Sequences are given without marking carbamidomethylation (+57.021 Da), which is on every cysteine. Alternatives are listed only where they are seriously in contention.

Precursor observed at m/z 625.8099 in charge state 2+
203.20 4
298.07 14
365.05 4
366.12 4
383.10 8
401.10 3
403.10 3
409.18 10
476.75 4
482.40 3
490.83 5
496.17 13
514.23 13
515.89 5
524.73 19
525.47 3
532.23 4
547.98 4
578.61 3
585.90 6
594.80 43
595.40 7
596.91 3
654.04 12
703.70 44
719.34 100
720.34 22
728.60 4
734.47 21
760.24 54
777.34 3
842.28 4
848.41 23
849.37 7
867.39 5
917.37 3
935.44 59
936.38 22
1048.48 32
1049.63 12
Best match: TTISEPNVMMK [0.99]
Intensity explained: 58% | Bonds covered: 5 of 10 | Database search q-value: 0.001 | Protein match: Ribosome-associated molecular chaperone sks2 (sks2, Q10284) | Neutral mass: 1249.605 Da | Specificity: one end was not made by the enzyme | Residues whose order the peaks leave open: P6-V8, M9-K11
Peak identities: y3+ at 409.18, y6+ at 719.34, y7+ at 848.41, y8+ at 935.44, y9+ at 1048.48, y9++ at 524.73, b2+ at 203.20, b4+ at 403.10, b5+ at 532.23, b8+ at 842.28, y8-H2O+ at 917.37, y9-H2O++ at 515.89, b3-H2O+ at 298.07, b5-H2O+ at 514.23, y6+ M+1 at 720.34, y7+ M+1 at 849.37, y8+ M+1 at 936.38, y9+ M+1 at 1049.63

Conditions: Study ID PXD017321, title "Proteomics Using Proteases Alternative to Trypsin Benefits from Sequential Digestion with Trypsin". Species sampled: Schizosaccharomyces pombe OY26. The study compares proteases alternative to trypsin (elastase, AspN, GluC, chymotrypsin, proteinase K), alone or in sequential digestion with trypsin, for protein identification and sequence coverage in fission yeast whole cell lysates. The runs deposited here are replicate digests of one lysate with AspN or GluC. The sample: strain: oy26; material: whole cell lysate; extract: in-gel digest with GluC. Proteins were subjected to digestion with Glu-C. Instrument: LTQ Orbitrap Elite, CID. Expect fragment mass errors of up to 0.5 m/z.